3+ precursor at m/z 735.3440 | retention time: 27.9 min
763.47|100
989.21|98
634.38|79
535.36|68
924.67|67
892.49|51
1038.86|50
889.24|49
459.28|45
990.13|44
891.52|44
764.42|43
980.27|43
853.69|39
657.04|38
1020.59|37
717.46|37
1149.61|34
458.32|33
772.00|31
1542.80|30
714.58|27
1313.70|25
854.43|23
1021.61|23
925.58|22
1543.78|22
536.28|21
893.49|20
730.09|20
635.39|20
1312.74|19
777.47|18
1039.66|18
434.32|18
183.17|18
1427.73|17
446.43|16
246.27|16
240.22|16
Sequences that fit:
1) KVEAAYDDYEEKEVTMAGR - secure, 99%
Modified residues: none
Formula: C94H146N24O35S
Mass error: -0.1 ppm
Bonds covered: 15 of 18
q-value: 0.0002
Precursor neutral mass: 2203.010 Da
Residues the ladder does not order: M16-R19
Marked peaks: {"434.32": "y4", "535.36": "y5", "634.38": "y6", "763.47": "y7", "891.52": "y8", "446.43": "y8^2", "1020.59": "y9", "1149.61": "y10", "1312.74": "y11", "657.04": "y11^2", "1427.73": "y12", "714.58": "y12^2", "1542.80": "y13", "772.00": "y13^2", "853.69": "y14^2", "889.24": "y15^2", "924.67": "y16^2", "989.21": "y17^2", "1038.86": "y18^2", "777.47": "b7", "892.49": "b8", "1313.70": "b11", "536.28": "y5 isotope", "635.39": "y6 isotope", "764.42": "y7 isotope", "893.49": "b8 isotope", "1021.61": "y9 isotope", "1543.78": "y13 isotope"}

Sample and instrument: Experimental condition: organism: enrichment culture (Acetobacterium wieringae and Comamonas sp.); material: cells; medium: H2/bicarbonate minimal medium; treatment: no isoprene; time: 10 days. The proteins underwent trypsin digestion. MS2 spectra: HCD, acquired on Orbitrap Fusion Lumos. The fragment scans are low resolution (about ±0.5 m/z).